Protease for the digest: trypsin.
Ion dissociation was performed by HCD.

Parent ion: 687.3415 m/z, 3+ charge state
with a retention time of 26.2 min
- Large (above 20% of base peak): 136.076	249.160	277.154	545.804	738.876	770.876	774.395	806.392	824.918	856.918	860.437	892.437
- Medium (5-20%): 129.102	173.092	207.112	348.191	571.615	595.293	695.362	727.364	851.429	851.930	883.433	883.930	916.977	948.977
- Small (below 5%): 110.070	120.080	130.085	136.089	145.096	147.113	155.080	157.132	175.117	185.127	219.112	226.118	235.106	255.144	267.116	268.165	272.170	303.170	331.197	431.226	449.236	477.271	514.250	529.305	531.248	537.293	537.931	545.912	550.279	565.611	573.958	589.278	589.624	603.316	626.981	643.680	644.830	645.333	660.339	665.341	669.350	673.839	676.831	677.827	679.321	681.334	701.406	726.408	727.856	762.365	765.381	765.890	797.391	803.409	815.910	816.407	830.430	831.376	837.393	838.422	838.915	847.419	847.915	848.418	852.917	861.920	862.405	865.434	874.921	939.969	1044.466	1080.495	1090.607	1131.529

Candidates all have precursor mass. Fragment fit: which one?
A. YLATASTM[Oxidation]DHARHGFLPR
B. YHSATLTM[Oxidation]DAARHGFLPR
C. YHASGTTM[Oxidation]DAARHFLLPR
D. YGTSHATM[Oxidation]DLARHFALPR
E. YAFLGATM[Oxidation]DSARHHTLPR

Select A (YLATASTM[Oxidation]DHARHGFLPR). Matched b and y ion counts: 17 for A, 5 for B, 3 for C, 3 for D and 4 for E.

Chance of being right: 0.99
Ions assigned: 175.117 = y(1), 272.170 = y(2), 726.408 = y(6), 477.271 = y(8)(2+), 1090.607 = y(9), 545.804 = y(9)(2+), 603.316 = y(10)(2+), 676.831 = y(11)(2+), 727.364 = y(12)(2+), 770.876 = y(13)(2+), 806.392 = y(14)(2+), 856.918 = y(15)(2+), 571.615 = y(15)(3+), 892.437 = y(16)(2+), 595.293 = y(16)(3+), 948.977 = y(17)(2+), 277.154 = b(2), 348.191 = b(3), 449.236 = b(4), 255.144 = y(2)-NH3, 537.293 = y(9)-NH3(2+), 695.362 = y(12)-CH4SO(2+), 738.876 = y(13)-CH4SO(2+), 762.365 = y(13)-NH3(2+), 774.395 = y(14)-CH4SO(2+), 797.391 = y(14)-H2O(2+), 824.918 = y(15)-CH4SO(2+), 847.915 = y(15)-H2O(2+), 848.418 = y(15)-NH3(2+), 860.437 = y(16)-CH4SO(2+), 883.433 = y(16)-H2O(2+), 883.930 = y(16)-NH3(2+), 916.977 = y(17)-CH4SO(2+), 939.969 = y(17)-H2O(2+), 431.226 = b(4)-H2O, 837.393 = b(8)-H2O, 249.160 = a(2), 681.334 = precursor-H2O(3+), 145.096 = internal AT-CO, 155.080 = internal AT-H2O, 157.132 = internal LA-CO, 173.092 = internal AT, 185.127 = internal LA, 110.070 = imm. H, 120.080 = imm. F, 136.076 = imm. Y